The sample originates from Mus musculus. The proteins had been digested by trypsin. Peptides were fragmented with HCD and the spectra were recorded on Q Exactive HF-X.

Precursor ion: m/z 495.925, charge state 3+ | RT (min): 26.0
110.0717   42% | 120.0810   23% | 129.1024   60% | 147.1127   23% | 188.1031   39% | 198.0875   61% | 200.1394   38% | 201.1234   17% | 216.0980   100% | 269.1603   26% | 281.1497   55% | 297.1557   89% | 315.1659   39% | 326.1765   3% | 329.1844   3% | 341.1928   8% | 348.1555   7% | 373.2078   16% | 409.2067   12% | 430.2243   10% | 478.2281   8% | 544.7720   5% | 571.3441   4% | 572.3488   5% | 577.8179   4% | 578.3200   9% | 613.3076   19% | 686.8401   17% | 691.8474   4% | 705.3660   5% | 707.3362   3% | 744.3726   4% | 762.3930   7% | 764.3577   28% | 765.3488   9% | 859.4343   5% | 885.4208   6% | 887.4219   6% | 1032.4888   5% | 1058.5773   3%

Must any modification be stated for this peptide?
None to report.

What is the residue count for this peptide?
The peptide has 12 residues.

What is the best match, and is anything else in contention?
1. IFHDRAEYLHGK | almost certain

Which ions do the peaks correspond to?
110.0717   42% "imm H" | 120.0810   23% "imm F" | 129.1024   60% "y1-H2O" | 147.1127   23% "y1" | 188.1031   39% "unknown" | 198.0875   61% "unknown" | 200.1394   38% "unknown" | 201.1234   17% "unknown" | 216.0980   100% "unknown" | 269.1603   26% "unknown" | 281.1497   55% "unknown" | 297.1557   89% "unknown" | 315.1659   39% "unknown" | 326.1765   3% "unknown" | 329.1844   3% "unknown" | 341.1928   8% "y3" | 348.1555   7% "unknown" | 373.2078   16% "unknown" | 409.2067   12% "y10+++" | 430.2243   10% "unknown" | 478.2281   8% "unknown" | 544.7720   5% "y9++" | 571.3441   4% "unknown" | 572.3488   5% "unknown" | 577.8179   4% "unknown" | 578.3200   9% "unknown" | 613.3076   19% "y10++" | 686.8401   17% "y11++" | 691.8474   4% "unknown" | 705.3660   5% "unknown" | 707.3362   3% "unknown" | 744.3726   4% "unknown" | 762.3930   7% "unknown" | 764.3577   28% "unknown" | 765.3488   9% "unknown" | 859.4343   5% "unknown" | 885.4208   6% "unknown" | 887.4219   6% "unknown" | 1032.4888   5% "b8" | 1058.5773   3% "unknown"